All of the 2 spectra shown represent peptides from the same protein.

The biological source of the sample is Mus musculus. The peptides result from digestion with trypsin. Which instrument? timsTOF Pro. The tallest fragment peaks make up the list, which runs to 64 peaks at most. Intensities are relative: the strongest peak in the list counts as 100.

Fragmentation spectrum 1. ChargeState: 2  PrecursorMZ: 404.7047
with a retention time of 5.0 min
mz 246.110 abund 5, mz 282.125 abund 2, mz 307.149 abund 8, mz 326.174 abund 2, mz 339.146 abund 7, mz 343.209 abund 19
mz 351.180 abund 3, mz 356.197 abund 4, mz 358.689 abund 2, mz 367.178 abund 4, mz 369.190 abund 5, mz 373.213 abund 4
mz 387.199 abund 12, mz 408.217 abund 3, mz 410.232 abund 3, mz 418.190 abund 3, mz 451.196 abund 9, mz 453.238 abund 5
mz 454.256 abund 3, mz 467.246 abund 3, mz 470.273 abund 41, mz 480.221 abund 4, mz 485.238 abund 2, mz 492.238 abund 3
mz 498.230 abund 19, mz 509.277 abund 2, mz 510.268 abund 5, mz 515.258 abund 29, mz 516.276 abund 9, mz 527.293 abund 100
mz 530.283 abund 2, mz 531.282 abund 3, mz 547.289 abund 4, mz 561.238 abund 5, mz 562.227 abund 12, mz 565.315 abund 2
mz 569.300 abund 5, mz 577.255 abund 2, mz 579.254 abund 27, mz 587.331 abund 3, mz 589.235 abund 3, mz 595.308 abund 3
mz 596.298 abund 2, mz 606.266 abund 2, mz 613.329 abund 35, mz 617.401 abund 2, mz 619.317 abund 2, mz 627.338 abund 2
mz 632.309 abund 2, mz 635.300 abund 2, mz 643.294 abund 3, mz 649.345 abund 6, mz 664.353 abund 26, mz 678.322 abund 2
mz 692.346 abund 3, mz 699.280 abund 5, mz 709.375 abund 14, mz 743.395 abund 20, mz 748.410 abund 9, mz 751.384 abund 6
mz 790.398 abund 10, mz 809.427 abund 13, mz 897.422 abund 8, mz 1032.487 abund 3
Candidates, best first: {"GSHGPPTR": "99%"}
Explained peaks: 527.29 [y_5], 470.27 [y_4], 664.35 [y_6], 339.15 [b_4], 751.38 [y_7], 510.27 [y_5-NH3], 356.20 [y_3-NH3], 509.28 [y_5-H2O]

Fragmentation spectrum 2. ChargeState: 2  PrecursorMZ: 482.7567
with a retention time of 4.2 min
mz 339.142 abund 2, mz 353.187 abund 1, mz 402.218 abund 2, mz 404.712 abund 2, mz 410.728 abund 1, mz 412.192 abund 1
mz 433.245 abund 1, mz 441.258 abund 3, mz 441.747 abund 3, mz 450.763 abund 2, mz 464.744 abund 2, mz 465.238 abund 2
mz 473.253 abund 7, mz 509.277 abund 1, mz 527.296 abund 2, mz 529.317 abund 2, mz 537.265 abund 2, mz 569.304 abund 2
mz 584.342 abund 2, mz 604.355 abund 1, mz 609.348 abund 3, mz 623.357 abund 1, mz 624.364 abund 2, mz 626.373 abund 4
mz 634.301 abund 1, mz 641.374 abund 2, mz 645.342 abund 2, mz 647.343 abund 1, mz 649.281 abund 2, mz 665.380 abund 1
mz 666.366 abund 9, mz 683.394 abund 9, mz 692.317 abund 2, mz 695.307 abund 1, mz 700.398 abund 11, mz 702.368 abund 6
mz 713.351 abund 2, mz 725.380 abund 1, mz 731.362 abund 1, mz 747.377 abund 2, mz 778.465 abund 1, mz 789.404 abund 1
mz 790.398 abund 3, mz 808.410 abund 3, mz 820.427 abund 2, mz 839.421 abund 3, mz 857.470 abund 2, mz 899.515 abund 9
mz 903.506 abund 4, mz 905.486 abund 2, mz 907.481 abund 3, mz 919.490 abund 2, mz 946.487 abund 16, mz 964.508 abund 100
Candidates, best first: {"GSHGPPTRR": "99%"}
Explained peaks: 964.51 [p], 683.39 [y_6], 666.37 [y_6-NH3], 626.37 [y_5], 609.35 [y_5-NH3], 790.40 [b_8], 907.48 [y_8], 339.14 [b_4], 529.32 [y_4], 402.22 [y_7-NH3++], 634.30 [b_7], 410.73 [y_7++], 665.38 [y_6-H2O]

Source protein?
Rabphilin-3A (Rph3a, P47708).

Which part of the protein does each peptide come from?
GSHGPPTR (224-231), GSHGPPTRR (224-232).

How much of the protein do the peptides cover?
Coverage: 9 of 681 residues, 1%.